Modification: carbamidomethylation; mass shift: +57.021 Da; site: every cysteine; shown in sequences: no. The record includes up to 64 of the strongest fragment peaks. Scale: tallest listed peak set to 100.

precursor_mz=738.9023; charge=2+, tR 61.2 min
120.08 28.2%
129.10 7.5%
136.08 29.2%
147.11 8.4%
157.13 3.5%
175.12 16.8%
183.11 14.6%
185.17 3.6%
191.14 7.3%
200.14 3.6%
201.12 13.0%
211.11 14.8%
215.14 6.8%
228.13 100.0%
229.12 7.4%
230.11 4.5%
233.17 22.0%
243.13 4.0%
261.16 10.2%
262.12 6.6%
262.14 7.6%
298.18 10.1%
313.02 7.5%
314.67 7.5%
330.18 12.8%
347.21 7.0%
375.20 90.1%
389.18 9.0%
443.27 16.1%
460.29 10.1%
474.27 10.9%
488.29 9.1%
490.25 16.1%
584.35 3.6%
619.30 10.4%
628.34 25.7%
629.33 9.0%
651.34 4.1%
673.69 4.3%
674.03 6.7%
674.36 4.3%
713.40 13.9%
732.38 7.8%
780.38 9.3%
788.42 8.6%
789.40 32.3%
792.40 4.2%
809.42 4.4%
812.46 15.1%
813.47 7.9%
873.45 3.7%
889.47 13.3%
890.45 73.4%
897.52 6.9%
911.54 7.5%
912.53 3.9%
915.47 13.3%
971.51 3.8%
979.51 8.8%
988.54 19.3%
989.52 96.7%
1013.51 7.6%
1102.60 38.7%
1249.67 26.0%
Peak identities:
* 147.11 = y1 +K
* 262.14 = y2 +D
* 490.25 = y4 +DI
* 619.30 = y5 +Q[Deamidated]
* 732.38 = y6 +L
* 789.40 = y7 +G
* 890.45 = y8 +T
* 989.52 = y9 +V
* 1102.60 = y10 +I
* 1249.67 = y11 +F
* 228.13 = b2 +LN
* 375.20 = b3 +F
* 488.29 = b4 +I
* 129.10 = y1-H2O
* 971.51 = y9-H2O
* 211.11 = b2-NH3
* 200.14 = a2
* 347.21 = a3
* 460.29 = a4
* 183.11 = internal VT-H2O
* 201.12 = internal VT
* 215.14 = internal LQ[Deamidated]-CO
* 229.12 = internal DI
* 233.17 = internal FI-CO
* 243.13 = internal LQ[Deamidated]
* 261.16 = internal FI
* 262.12 = internal NF
* 474.27 = internal NFIV
* 120.08 = immonium F
Assignment: LNFIVTGLQ[Deamidated]DIDK
Confidence: 0.99
Next best: n/a
Modifications: deamidation on Q9
Error: +2.0 ppm
Bonds covered: 10 of 12
Protein: Mediator of RNA polymerase II transcription subunit 10 (MED10, Q9BTT4)
Protein positions: 41-53
Organism: Homo sapiens
Observed mass: 1475.790 Da

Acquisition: Sample organism: Homo sapiens. Proteolysis: trypsin. Fragmentation method: HCD.